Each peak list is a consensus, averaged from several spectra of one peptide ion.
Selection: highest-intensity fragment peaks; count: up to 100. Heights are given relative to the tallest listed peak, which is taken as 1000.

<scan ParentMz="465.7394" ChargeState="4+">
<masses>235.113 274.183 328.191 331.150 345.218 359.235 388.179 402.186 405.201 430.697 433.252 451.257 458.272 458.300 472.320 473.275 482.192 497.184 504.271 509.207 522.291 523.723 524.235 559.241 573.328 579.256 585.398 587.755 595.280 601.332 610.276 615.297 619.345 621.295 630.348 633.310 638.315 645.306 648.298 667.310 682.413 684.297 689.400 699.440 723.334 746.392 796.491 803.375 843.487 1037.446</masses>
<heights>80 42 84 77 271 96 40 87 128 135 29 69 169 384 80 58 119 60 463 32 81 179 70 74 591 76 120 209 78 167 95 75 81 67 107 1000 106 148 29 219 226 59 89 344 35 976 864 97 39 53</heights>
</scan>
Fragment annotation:
m/z 274.183: y2
m/z 345.218: y3
m/z 458.300: y4
m/z 573.328: y5
m/z 633.310: y13^2+
m/z 482.192: b4
m/z 595.280: b5
m/z 803.375: b7
m/z 402.186: b7^2+
m/z 430.697: b8^2+
m/z 523.723: b10^2+
m/z 559.241: b11^2+
m/z 587.755: b12^2+
m/z 328.191: y3-17
m/z 648.298: b6-18
Suggested sequence: HQSELAHGAN(+0.98)AGLDIAVR - 0.99
PTMs: deamidation on N10
Chemical formula: C78H126N26O27
Monoisotopic mass: 1858.9286 Da
Share of listed intensity explained: 38%
Cleavages seen: 11 of 17
Residues the ladder does not order: H1-E4, A6-H7, A9-N10, V17-R18

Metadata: Sample from Zea mays. Ion dissociation was performed by CID.